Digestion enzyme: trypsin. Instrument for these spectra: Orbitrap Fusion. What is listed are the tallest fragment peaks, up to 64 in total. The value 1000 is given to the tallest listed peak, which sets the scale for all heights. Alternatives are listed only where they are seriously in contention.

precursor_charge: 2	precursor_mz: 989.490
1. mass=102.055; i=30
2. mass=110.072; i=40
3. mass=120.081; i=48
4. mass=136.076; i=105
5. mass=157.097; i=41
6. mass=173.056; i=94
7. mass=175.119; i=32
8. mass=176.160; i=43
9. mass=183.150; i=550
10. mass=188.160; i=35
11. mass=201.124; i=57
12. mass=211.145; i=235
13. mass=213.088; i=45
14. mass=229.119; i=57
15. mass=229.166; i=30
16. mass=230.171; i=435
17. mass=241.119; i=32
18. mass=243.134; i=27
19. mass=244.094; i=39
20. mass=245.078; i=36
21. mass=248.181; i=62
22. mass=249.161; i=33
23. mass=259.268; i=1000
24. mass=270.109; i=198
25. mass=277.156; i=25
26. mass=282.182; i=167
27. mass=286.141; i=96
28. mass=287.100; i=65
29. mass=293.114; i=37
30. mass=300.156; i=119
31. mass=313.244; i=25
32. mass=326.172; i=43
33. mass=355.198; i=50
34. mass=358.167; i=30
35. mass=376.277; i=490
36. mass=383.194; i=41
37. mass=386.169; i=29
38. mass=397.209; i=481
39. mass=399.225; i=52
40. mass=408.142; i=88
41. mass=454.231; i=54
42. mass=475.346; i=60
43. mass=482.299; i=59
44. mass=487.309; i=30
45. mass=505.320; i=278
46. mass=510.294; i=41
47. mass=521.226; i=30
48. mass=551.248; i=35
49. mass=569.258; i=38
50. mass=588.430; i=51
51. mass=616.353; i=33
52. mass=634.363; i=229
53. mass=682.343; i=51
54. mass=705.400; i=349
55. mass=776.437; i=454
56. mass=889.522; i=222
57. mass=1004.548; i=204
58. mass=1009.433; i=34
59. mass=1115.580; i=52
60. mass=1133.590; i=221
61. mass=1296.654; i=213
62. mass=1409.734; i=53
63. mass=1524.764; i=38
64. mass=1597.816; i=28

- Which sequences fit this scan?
  GDPIADLYEDIAAEEK[TMT6plex]
Confidence in the match: 99%

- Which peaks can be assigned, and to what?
  imm(E)	102.055
imm(Y)	136.076
b2+	173.056
int. PI-CO	183.150
int. DL-CO	201.124
int. PI	211.145
int. DP	213.088
int. DL	229.119
whole tag	230.171
int. ED	245.078
int. LY-CO	249.161
b3+	270.109
int. LY	277.156
int. PIA	282.182
int. YE	293.114
int. IAD	300.156
int. DPI	326.172
a4+	355.198
y1+	376.277
b4+	383.194
int. DPIA	397.209
int. YED	408.142
b5+	454.231
y2-H2O+	487.309
y2+	505.320
int. PIADL	510.294
int. DLYE	521.226
b6-H2O+	551.248
b6+	569.258
y3-H2O+	616.353
y3+	634.363
b7+	682.343
y4+	705.400
y5+	776.437
y6+	889.522
y7+	1004.548
y8-H2O+	1115.580
y8+	1133.590
y9+	1296.654
y10+	1409.734
y11+	1524.764

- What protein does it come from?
  Protein CotJC (cotJC, Q45538), residues 122 to 137.

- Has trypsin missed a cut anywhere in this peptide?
  No missed sites.

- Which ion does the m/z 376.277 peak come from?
  m/z 376.277 is identified as y1+, representing the last residue (K), charge 1+.